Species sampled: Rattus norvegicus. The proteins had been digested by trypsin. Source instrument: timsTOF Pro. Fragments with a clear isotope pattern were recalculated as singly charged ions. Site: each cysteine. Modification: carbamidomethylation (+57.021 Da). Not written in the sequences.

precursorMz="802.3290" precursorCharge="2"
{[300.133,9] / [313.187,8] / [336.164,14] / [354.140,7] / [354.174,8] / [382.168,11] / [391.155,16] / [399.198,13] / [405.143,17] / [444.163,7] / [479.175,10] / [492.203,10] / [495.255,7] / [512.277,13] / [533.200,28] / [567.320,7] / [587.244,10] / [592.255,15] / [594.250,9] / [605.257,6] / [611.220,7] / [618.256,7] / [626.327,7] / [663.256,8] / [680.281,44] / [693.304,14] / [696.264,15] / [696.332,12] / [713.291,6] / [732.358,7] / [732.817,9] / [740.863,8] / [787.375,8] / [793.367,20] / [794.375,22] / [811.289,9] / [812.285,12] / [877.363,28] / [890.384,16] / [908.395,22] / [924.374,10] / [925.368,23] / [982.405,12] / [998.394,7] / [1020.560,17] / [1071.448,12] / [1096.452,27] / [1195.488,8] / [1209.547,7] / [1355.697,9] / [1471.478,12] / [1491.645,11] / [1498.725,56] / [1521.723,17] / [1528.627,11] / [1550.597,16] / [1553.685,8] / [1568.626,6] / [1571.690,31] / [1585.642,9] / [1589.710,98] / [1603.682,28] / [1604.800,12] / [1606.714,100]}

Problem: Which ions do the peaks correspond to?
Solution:
y5	391.155
b4	405.143
y6	492.203
b5	533.200
y8-NH3	663.256
y8	680.281
b6	696.264
y9	793.367
b7	811.289
y10-H2O	890.384
y10	908.395
b8	924.374
y11	1071.448
b11-H2O	1195.488
b15	1528.627

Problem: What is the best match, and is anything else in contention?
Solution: GEAM[Oxidation]QYDLSTTGGNSG
Confidence in the match: 99%

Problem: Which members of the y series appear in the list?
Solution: y5, y6, y8, y9, y10 and y11.

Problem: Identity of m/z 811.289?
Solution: What appears at m/z 811.289 is b7, namely the first 7 residues (GEAMQYD), charge 1+.

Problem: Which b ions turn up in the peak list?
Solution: b4, b5, b6, b7, b8 and b15.

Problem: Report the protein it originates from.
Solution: Glutamyl endopeptidase (sspA, P0C1U8, Staphylococcus aureus), residues 223 to 238.